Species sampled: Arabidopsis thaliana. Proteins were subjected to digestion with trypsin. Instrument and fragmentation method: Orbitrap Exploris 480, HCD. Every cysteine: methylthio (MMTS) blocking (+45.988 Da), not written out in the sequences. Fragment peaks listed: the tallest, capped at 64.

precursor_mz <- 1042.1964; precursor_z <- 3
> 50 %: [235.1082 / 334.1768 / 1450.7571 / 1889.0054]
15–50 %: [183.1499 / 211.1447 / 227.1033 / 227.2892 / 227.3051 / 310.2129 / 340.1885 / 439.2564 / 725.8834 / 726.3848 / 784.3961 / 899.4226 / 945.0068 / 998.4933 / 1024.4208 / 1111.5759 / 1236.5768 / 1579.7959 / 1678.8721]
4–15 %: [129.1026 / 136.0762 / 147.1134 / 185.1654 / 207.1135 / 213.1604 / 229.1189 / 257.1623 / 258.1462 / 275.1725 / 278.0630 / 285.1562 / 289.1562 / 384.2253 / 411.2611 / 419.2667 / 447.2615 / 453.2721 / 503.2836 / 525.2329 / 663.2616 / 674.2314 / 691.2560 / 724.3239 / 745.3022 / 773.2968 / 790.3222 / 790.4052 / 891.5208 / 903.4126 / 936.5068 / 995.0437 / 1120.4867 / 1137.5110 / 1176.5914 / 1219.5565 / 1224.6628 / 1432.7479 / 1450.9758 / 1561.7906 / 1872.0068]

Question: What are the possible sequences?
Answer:
1. YAVICQENGLVPIVEPEILVDGSHDIQK (confident, 99%)

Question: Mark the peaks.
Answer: y1 (147.11), y2 (275.17), y4 (503.28), y7 (784.40), y8 (899.42), y9 (998.49), y10 (1111.58), y11 (1224.66), y13 (1450.76), y13^2 (725.88), y14 (1579.80), y14^2 (790.41), y15 (1678.87), y17 (1889.01), y17^2 (945.01), b2 (235.11), b3 (334.18), b4 (447.26), b6 (724.32), b9 (1024.42), b10 (1137.51), b11 (1236.58), y1-H2O (129.10), y2-H2O (257.16), y2-NH3 (258.15), y13-H2O (1432.75), y14-H2O (1561.79), b10-NH3 (1120.49), b11-NH3 (1219.56), a2 (207.11), a4 (419.27), internal PI-CO (183.15), internal VI-CO (185.17), internal PI (211.14), internal VI (213.16), internal EP (227.10), internal VE (229.12), internal CQ (278.06), internal NGL (285.16), internal LVP (310.21), internal PEI (340.19), internal NGLV (384.23), internal PIVE (439.26), internal PEIL (453.27), imm(Y) (136.08), y13^2 isotope (726.38)

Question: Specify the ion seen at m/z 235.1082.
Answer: The signal at m/z 235.1082 corresponds to b2, namely the first 2 residues (YA), charge 1+.

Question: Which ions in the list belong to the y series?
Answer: y1, y2, y4, y7, y8, y9, y10, y11, y13, y14, y15 and y17.

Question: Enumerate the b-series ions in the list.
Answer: b2, b3, b4, b6, b9, b10 and b11.

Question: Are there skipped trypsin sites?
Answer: No.